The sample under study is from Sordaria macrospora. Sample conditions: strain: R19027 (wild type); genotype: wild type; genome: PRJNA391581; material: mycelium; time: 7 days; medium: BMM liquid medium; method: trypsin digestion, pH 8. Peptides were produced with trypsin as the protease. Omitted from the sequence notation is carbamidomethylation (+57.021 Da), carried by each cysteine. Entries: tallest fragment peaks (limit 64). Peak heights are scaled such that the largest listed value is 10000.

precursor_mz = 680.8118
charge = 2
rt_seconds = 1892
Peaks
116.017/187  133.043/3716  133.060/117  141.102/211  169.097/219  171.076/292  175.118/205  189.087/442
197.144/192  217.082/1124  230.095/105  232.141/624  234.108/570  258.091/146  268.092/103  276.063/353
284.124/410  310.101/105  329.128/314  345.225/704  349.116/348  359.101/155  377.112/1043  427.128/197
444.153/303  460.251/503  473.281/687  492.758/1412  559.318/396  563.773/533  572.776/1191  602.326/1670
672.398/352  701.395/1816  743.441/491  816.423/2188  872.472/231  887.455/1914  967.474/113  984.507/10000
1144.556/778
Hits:
1. TDCPADVEQLGR: 99%
PTMs: only the fixed ones
Monoisotopic mass: 1359.6089 Da
Precursor error: +0.1 ppm
Intensity explained: 88%
Bonds covered: 10 of 11
Protein: Sulfhydryl oxidase (SMACR_03489, A0A8S8ZHV6)
Position in protein: 92-103
Organism: Sordaria macrospora
Neutral mass: 1359.609 Da
Order taken from the database: T1-D2
Interpreted peaks: y1+ at 175.118, y2+ at 232.141, y3+ at 345.225, y4+ at 473.281, y5+ at 602.326, y6+ at 701.395, y7+ at 816.423, y8+ at 887.455, y9+ at 984.507, y9++ at 492.758, y10++ at 572.776, b2+ at 217.082, b3+ at 377.112, y9-NH3+ at 967.474, y10-H2O++ at 563.773, b3-H2O+ at 359.101, a2+ at 189.087, a3+ at 349.116, int(PA-CO) at 141.102, int(PA) at 169.097, int(CP-CO) at 230.095, int(CP) at 258.091, int(DC) at 276.063, int(PAD) at 284.124, int(CPA) at 329.128, int(DCPA) at 444.153, Imm-C(cam) at 133.043